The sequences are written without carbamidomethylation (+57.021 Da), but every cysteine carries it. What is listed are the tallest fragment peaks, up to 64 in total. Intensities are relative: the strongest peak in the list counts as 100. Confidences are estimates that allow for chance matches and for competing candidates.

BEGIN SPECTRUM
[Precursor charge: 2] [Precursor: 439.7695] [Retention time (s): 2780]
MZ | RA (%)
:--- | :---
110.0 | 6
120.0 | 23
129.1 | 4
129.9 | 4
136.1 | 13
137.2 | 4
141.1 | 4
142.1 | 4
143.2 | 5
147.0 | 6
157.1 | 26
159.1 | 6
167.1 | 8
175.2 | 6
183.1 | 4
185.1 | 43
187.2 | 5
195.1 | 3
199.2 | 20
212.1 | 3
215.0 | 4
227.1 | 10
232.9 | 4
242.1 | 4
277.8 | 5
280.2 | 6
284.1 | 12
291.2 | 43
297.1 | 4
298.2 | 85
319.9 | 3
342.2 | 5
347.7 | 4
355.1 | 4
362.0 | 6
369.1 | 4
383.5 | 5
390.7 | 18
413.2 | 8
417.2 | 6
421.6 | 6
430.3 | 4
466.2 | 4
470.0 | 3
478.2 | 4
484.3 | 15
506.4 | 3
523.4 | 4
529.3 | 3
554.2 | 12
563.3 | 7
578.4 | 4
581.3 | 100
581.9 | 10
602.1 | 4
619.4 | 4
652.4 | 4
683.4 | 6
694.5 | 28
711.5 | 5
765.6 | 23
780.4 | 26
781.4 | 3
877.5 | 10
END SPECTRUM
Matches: {"LALPADIR[Label:13C(6)15N(4)]": 0.99}
Formula: C33[13C]6H69N7[15N]4O11; Theoretical neutral mass: 877.5261 Da; Mass error: -1.8 ppm; Bonds covered: 4 of 7; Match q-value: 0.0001; Protein's organism: Homo sapiens; Residues the ladder does not order: A2-L3, D6-R8
Interpreted peaks:
* 413.2 = y3+
* 484.3 = y4+
* 581.3 = y5+
* 291.2 = y5++
* 765.6 = y7+
* 157.1 = a2+
* 167.1 = b2-H2O+ or y1-H2O+
* 185.1 = y1+ or b2+
* 298.2 = y2+ or b3+
* 694.5 = y6+ or b7+

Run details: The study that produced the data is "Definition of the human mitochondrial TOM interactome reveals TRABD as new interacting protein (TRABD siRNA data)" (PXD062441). Origin (species): Homo sapiens. Protease for the digest: trypsin. Instrument: Orbitrap Ascend; fragmentation: HCD. The fragment scans are low resolution (about ±0.5 m/z).